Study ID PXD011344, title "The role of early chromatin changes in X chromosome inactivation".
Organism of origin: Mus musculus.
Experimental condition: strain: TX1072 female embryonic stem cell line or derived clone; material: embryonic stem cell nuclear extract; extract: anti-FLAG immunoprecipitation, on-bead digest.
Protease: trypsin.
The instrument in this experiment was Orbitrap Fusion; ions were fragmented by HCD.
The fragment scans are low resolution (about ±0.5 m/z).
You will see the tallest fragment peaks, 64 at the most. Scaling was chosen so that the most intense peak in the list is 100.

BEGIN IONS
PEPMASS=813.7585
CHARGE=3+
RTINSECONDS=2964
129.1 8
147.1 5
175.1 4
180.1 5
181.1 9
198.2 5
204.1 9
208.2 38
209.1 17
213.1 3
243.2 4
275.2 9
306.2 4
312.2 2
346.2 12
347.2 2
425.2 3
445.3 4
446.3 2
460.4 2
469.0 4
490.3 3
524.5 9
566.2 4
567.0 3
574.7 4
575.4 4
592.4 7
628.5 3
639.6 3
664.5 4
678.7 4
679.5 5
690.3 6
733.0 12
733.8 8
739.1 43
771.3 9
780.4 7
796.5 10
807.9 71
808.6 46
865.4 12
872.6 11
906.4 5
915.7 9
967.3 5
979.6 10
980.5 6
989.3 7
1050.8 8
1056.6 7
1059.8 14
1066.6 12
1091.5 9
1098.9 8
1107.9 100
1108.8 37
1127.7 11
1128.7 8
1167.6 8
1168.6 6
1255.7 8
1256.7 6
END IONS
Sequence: QPPPSIRLPSAQTSNGTDFVAAGK (confidence 0.99)
Mods: none | Matched intensity: 67% | Backbone bonds with an ion: 14 of 23 | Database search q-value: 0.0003 | Taxon: Mus musculus | Residues the ladder does not order: P3-S5, I6-Q12, T17-D18
What each peak is: y1-18 at 129.1, y1 at 147.1, a2 at 198.2, y2 at 204.1, b2-18 at 208.2, y3 at 275.2, b3-17 at 306.2, y4 at 346.2, y5 at 445.3, y6 at 592.4, y22^3+ at 739.1, y23^3+ at 771.3, precursor-18^3+ at 807.9, y8 at 808.6, y9 at 865.4, b8-17 at 872.6, b18-18^2+ at 915.7, y19^2+ at 967.3, y10 at 979.6, y10 13C at 980.5, b10-17 at 1056.6, y11 at 1066.6, y22^2+ at 1107.9, b11-17 at 1127.7, b11-17 13C at 1128.7, y12 at 1167.6, y12 13C at 1168.6, b12-17 at 1255.7, b12-17 13C at 1256.7